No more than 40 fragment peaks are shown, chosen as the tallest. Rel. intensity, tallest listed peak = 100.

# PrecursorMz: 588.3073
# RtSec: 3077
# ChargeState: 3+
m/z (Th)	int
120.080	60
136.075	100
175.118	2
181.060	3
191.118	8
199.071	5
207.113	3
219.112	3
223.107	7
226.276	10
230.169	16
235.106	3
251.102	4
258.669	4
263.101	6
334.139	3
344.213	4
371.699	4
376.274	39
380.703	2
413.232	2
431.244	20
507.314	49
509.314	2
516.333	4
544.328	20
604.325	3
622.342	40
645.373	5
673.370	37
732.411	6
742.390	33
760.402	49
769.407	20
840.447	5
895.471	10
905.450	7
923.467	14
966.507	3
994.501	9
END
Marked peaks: 120.080 (imm(F)), 136.075 (imm(Y)), 191.118 (int(AF-CO)), 207.113 (int(YA-CO)), 219.112 (int(AF)), 223.107 (int(SY-CO)), 230.169 (cleaved tag), 235.106 (int(YA)), 251.102 (int(SY)), 263.101 (int(FN(+0.98))), 334.139 (int(AFN(+0.98))), 344.213 (b1), 376.274 (y1), 413.232 (b2-H2O), 431.244 (b2), 507.314 (y2), 516.333 (a3), 544.328 (b3), 622.342 (y3), 645.373 (a4), 673.370 (b4), 732.411 (a5), 742.390 (b5-H2O), 760.402 (b5), 769.407 (y4), 840.447 (y5), 895.471 (a6), 905.450 (b6-H2O), 923.467 (b6), 966.507 (a7), 994.501 (b7)
Ranking:
1. (+229.16)-NSLESYAFN(+0.98)MK(+229.16) (confident, 99%)
PTMs: a TMT 6/10/11-plex tag on the N-terminus, deamidation on N9 and a TMT 6/10/11-plex tag on K11 | Molecular formula: C73[13C]8H125N15[15N]2O24S | Calculated mass: 1761.9013 Da | Bond coverage: 10 of 10 | Source protein: Heat shock cognate 71 kDa protein (HSPA8, P11142) | Position in protein: 540-550 | Measured neutral mass: 1761.900 Da

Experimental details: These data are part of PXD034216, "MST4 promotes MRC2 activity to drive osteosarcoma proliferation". The biological material was derived from Homo sapiens. Sample conditions: strain: SaOS-2; material: osteosarcoma cells; tmt mix: MST4 overexpression and empty vector control, three replicates each. The digestion used trypsin. The mass spectrometer used was Orbitrap Fusion, with HCD as the fragmentation method.